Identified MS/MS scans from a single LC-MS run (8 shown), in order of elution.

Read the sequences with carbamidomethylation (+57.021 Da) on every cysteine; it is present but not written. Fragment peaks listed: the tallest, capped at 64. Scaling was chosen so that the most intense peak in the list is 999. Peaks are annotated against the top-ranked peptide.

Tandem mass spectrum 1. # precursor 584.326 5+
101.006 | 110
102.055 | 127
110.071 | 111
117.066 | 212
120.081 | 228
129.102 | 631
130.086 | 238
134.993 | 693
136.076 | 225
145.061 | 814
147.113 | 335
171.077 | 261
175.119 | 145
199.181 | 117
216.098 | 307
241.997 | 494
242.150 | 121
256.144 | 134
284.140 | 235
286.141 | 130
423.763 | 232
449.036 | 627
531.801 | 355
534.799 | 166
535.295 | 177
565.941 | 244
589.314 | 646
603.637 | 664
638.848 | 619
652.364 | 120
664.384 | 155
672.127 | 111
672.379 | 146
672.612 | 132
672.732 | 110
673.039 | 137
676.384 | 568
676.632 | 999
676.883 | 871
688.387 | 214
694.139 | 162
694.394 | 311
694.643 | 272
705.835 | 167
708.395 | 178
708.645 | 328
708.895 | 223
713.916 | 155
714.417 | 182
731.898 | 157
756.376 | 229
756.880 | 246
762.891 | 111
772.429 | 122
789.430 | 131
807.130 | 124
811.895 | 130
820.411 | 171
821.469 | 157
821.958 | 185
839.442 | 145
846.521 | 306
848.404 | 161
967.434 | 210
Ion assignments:
ion	m/z
y1	147.113
y7	846.521
y7++	423.763
y9++	531.801
y10++	589.314
y11++	638.848
y12++	688.387
y13++	731.898
y15++	839.442
y21+++	807.130
b2	145.061
b3	216.098
y1-H2O	129.102
y1-NH3	130.086
b7-H2O	756.376
a2	117.066
Imm-E	102.055
Imm-F	120.081
ID: SGAPWFKKPLKNTSVVDSEPVRFTVK, 90%
Calculated monoisotopic mass: 2916.5862 Da
Matched intensity: 34%

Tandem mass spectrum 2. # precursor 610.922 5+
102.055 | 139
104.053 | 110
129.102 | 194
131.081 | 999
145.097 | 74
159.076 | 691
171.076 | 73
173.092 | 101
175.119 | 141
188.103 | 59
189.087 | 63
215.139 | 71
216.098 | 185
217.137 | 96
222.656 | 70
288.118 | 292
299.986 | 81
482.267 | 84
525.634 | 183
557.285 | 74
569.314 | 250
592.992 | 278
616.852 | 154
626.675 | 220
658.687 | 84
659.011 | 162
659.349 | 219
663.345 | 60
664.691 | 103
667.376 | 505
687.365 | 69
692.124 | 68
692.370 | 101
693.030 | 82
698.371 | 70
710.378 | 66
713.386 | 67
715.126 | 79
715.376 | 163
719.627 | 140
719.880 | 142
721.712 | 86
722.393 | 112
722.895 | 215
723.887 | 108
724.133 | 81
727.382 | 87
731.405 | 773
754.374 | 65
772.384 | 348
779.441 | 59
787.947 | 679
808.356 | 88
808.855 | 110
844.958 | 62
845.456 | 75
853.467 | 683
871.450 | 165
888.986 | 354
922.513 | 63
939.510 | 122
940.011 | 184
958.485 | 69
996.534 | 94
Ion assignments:
ion	m/z
y1	175.119
y3++	222.656
y10++	616.852
y11++	667.376
y12++	731.405
y13++	787.947
y13+++	525.634
y14++	853.467
y14+++	569.314
y15++	888.986
y15+++	592.992
y16++	939.510
y16+++	626.675
y17++	996.534
y17+++	664.691
y18+++	698.371
y19+++	727.382
b2	159.076
b3	288.118
b7	772.384
b8	871.450
b9	958.485
y12-H2O++	722.393
y12-NH3++	722.895
y13-NH3++	779.441
y14-NH3++	844.958
b7-H2O	754.374
a2	131.081
internal TA-CO	145.097
internal ST-H2O	171.076
internal TA	173.092
internal TN-CO	188.103
internal ST	189.087
internal IT	215.139
internal TN	216.098
Imm-E	102.055
Imm-M	104.053
y14-NH3++ 13C	845.456
y16++ 13C	940.011
ID: SAELNKEVSTNTAMIQTSKTEITELRR, 99%
Calculated monoisotopic mass: 3049.5714 Da
Matched intensity: 78%

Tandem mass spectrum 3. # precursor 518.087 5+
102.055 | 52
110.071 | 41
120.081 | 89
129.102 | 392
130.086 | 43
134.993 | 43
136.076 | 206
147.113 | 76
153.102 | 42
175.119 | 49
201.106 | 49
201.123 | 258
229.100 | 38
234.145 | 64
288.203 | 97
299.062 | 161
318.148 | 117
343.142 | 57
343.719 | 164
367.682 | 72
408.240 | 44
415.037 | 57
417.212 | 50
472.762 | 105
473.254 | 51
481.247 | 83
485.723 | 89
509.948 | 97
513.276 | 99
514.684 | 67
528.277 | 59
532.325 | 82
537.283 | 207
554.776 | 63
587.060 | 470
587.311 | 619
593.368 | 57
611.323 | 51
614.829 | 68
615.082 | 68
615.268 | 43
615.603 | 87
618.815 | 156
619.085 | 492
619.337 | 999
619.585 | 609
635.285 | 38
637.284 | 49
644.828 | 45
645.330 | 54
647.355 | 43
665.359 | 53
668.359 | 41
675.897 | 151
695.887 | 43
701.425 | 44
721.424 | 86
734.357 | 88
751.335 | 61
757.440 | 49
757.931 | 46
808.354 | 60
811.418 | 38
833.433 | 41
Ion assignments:
ion	m/z
y1	175.119
y2	288.203
y5++	343.719
y6++	408.240
y7++	472.762
y8++	537.283
y9++	618.815
y16+++	668.359
b12++	675.897
y8-H2O++	528.277
precursor-NH3^5	514.684
precursor++++	647.355
Imm-E	102.055
Imm-Y	136.076
ID: LKGREPTRVAELYEEELRELR, 90%
Calculated monoisotopic mass: 2585.3925 Da
Matched intensity: 18%

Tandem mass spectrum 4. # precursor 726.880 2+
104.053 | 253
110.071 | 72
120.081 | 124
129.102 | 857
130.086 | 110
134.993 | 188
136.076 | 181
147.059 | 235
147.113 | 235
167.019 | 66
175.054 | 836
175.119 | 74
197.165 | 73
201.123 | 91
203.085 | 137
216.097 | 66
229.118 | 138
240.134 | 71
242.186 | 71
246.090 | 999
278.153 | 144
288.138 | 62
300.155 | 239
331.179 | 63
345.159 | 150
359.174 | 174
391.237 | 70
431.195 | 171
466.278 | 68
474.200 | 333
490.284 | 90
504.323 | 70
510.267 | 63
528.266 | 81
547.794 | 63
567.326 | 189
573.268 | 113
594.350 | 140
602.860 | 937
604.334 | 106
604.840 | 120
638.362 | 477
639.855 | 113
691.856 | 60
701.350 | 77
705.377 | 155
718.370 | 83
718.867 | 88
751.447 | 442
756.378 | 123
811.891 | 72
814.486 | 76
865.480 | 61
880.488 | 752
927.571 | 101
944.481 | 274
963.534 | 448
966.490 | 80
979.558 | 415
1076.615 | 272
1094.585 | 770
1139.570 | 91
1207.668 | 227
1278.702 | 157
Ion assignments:
ion	m/z
y1	147.113
y3	466.278
y4	567.326
y5	638.362
y6	751.447
y7	880.488
y8	979.558
y8++	490.284
y9	1094.585
y9++	547.794
y10	1207.668
y10++	604.334
y11	1278.702
y11++	639.855
b1	175.054
b2	246.090
b3	359.174
b4	474.200
b5	573.268
y1-H2O	129.102
y1-NH3	130.086
a1	147.059
a3	331.179
precursor-NH3++	718.370
internal LD-CO	201.123
internal LD	229.118
internal ALD	300.155
Imm-M	104.053
Imm-Y	136.076
y10++ 13C	604.840
precursor-NH3++ 13C	718.867
ID: (carb)-MALDVEIATYRK, 99%
Calculated monoisotopic mass: 1451.7443 Da
Matched intensity: 66%

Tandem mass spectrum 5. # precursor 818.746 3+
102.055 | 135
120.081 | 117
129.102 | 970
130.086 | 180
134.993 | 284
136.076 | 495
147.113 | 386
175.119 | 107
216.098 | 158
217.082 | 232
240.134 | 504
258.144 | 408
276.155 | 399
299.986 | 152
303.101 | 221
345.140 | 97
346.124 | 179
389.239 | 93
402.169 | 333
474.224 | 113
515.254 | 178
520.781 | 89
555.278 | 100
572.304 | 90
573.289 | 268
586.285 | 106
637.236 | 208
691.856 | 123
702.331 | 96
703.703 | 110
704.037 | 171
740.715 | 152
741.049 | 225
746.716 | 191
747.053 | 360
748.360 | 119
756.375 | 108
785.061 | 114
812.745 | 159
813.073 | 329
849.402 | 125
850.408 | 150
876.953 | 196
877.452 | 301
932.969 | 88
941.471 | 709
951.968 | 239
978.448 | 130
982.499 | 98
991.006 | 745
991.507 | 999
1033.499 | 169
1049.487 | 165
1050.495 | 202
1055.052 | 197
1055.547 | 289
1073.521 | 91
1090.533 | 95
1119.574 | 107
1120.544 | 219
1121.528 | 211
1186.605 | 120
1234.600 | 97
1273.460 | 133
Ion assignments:
ion	m/z
y1	147.113
y2	276.155
y3	389.239
y8++	520.781
y11++	691.856
y12++	756.375
y14++	876.953
y15++	941.471
y16++	991.006
y17++	1055.052
y17+++	703.703
y18++	1119.574
y18+++	746.716
y19+++	785.061
b2	217.082
b3	346.124
b4	474.224
b5	573.289
b6	702.331
b16++	951.968
b17++	1033.499
y1-H2O	129.102
y1-NH3	130.086
y2-H2O	258.144
y15-NH3++	932.969
y16-NH3++	982.499
b5-H2O	555.278
b14-H2O++	850.408
precursor-H2O+++	812.745
precursor-NH3+++	813.073
Imm-E	102.055
Imm-F	120.081
Imm-Y	136.076
y17+++ 13C	704.037
y18+++ 13C	747.053
y14++ 13C	877.452
y16++ 13C	991.507
y17++ 13C	1055.547
ID: TN(deam)EKVELQELNDRFANYIEK, 99%
Calculated monoisotopic mass: 2453.2074 Da
Matched intensity: 69%

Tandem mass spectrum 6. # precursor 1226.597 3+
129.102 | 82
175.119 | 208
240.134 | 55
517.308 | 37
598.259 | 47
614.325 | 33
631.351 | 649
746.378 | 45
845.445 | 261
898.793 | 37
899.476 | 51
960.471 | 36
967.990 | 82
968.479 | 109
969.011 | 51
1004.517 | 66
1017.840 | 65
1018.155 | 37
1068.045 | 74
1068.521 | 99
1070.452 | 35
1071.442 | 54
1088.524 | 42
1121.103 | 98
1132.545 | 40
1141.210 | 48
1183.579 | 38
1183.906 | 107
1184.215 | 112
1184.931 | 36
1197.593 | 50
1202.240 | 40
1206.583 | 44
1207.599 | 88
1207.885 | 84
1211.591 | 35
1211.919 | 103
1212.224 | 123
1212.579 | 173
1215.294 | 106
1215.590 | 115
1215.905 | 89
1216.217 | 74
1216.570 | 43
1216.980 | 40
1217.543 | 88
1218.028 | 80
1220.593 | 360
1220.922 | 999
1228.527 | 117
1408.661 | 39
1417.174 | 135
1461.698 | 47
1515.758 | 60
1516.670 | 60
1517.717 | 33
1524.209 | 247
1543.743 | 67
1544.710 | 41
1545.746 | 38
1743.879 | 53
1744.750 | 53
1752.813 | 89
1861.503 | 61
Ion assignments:
ion	m/z
y1	175.119
y5	517.308
y6	631.351
y7	746.378
y8	845.445
y9	960.471
y10	1088.524
y17++	967.990
y20++	1132.545
y30+++	1183.579
b12	1543.743
b23++	1417.174
b25++	1524.209
y6-NH3	614.325
y13-NH3	1461.698
b2-H2O	240.134
b23-NH3++	1408.661
precursor-H2O+++	1220.593
precursor-NH3+++	1220.922
y30+++ 13C	1183.906
ID: EKLQEEMLQREEAENTLQSFRQDVDNASLAR, 90%
Calculated monoisotopic mass: 3676.7751 Da
Matched intensity: 53%

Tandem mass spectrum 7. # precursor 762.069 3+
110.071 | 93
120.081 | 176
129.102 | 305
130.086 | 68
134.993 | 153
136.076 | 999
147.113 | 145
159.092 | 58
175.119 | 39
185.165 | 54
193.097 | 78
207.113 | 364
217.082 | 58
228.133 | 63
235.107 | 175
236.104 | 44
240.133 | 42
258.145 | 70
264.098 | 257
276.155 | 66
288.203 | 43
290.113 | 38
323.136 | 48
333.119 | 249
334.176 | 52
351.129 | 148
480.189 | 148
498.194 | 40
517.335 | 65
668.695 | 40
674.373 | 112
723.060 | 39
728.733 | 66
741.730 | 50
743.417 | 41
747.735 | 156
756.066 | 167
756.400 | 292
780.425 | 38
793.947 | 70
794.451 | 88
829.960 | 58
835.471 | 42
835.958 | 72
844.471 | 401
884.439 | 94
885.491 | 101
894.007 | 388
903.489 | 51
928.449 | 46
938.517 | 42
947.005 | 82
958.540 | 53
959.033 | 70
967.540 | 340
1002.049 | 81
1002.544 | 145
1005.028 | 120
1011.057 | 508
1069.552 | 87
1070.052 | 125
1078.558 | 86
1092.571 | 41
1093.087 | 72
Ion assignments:
ion	m/z
y1	147.113
y2	276.155
y4	517.335
y12++	743.417
y13++	793.947
y14++	844.471
y15++	894.007
y16++	967.540
y17++	1011.057
y17+++	674.373
b2	264.098
b3	351.129
b4	498.194
b15++	884.439
b17++	1005.028
b18++	1069.552
y1-H2O	129.102
y1-NH3	130.086
y2-H2O	258.145
y14-H2O++	835.471
y14-NH3++	835.958
y15-NH3++	885.491
y16-H2O++	958.540
y16-NH3++	959.033
y17-H2O++	1002.049
y17-NH3++	1002.544
b3-H2O	333.119
b4-H2O	480.189
a2	236.104
a3	323.136
precursor-H2O+++	756.066
precursor-NH3+++	756.400
internal SF-CO	207.113
internal SF	235.107
internal SFV	334.176
Imm-F	120.081
Imm-Y	136.076
y13++ 13C	794.451
b18++ 13C	1070.052
ID: (carb)-GYSFVTTAEREIVRDIKEK, 99%
Calculated monoisotopic mass: 2283.1859 Da
Matched intensity: 81%

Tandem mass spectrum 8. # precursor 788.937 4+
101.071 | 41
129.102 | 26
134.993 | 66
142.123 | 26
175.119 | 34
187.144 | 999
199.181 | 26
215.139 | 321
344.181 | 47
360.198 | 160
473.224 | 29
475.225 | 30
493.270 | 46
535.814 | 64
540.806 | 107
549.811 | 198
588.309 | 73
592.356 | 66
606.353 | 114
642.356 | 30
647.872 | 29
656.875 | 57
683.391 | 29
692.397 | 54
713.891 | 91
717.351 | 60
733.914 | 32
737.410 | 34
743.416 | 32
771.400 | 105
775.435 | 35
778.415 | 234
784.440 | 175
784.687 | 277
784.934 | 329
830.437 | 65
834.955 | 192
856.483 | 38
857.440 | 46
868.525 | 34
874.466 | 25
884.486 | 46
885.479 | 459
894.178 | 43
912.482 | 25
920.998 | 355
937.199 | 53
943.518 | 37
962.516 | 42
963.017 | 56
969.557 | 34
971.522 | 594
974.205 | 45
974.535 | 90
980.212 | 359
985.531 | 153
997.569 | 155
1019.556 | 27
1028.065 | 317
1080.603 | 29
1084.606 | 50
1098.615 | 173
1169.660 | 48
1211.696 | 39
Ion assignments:
ion	m/z
y1	175.119
y3	360.198
y4	475.225
y5	588.309
y6	717.351
y7	830.437
y8	943.518
y12++	713.891
y13++	778.415
y14++	834.955
y15++	885.479
y17++	971.522
y18++	1028.065
y19++	1084.606
y22+++	856.483
y23+++	894.178
y25+++	980.212
b2	215.139
b3	344.181
b4	473.224
b7	857.440
b8	985.531
b8++	493.270
b9	1098.615
b9++	549.811
b10	1211.696
b10++	606.353
b11++	656.875
b12++	692.397
b16++	920.998
b19+++	737.410
y17-H2O++	962.516
y17-NH3++	963.017
y18-NH3++	1019.556
b9-H2O	1080.603
b9-H2O++	540.806
b11-H2O++	647.872
b12-H2O++	683.391
b13-H2O++	733.914
b16-NH3++	912.482
a2	187.144
precursor-H2O++++	784.440
precursor-NH3++++	784.687
precursor-NH3++++ 13C	784.934
ID: TIEELRDKILTATIENNRVILEIDNAR, 99%
Calculated monoisotopic mass: 3151.7201 Da
Matched intensity: 86%

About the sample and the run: Species sampled: Homo sapiens. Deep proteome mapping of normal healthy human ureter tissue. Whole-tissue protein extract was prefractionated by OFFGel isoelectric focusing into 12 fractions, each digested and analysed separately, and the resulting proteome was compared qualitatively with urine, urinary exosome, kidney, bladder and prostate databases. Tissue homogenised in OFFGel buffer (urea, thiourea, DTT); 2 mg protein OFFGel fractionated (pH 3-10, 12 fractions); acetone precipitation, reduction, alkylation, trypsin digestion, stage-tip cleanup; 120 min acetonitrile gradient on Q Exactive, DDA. Sample conditions: run type: fraction series; material: ureter tissue; clinical group: healthy; extract: whole tissue protein extract, OFFGel isoelectric focusing prefractionation, tryptic digest; method: Q Exactive, 120 min reversed-phase gradient, DDA; fraction: OFFGel fraction 3. Digestion enzyme: trypsin. Fragmented by HCD.